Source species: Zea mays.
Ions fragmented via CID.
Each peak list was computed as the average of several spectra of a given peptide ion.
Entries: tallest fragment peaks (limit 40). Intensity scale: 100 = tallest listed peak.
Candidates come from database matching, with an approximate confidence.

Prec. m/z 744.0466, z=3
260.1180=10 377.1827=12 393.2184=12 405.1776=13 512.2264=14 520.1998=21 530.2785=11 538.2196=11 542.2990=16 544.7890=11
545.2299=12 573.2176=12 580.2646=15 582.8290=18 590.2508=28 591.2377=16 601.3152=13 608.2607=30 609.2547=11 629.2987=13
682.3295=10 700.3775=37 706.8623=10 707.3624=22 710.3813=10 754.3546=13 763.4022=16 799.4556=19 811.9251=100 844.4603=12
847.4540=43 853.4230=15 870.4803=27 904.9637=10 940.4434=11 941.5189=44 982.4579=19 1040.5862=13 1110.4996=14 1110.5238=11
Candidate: TGTYNAPLGDEAVAAVVAHAFR
Chance of being right: 99%
Mods: none
Molecular formula: C99H152N28O31
Calculated monoisotopic mass: 2229.1178 Da
Cleavages seen: 13 of 21
Order taken from the database: T1-T3, Y4-N5, G9-A12, A20-R22
Annotated peaks: 260.1180 [b3]; 393.2184 [y3]; 405.1776 [b4-H2O]; 512.2264 [internal PLGDE]; 520.1998 [b5-NH3]; 530.2785 [y4]; 580.2646 [a6]; 590.2508 [b6-H2O]; 591.2377 [b6-NH3]; 601.3152 [y5]; 608.2607 [b6]; 609.2547 [b6 isotope]; 700.3775 [y6]; 706.8623 [y14^2]; 763.4022 [y15^2]; 799.4556 [y7]; 811.9251 [y16^2]; 847.4540 [y17^2]; 870.4803 [y8]; 941.5189 [y9]; 1040.5862 [y10]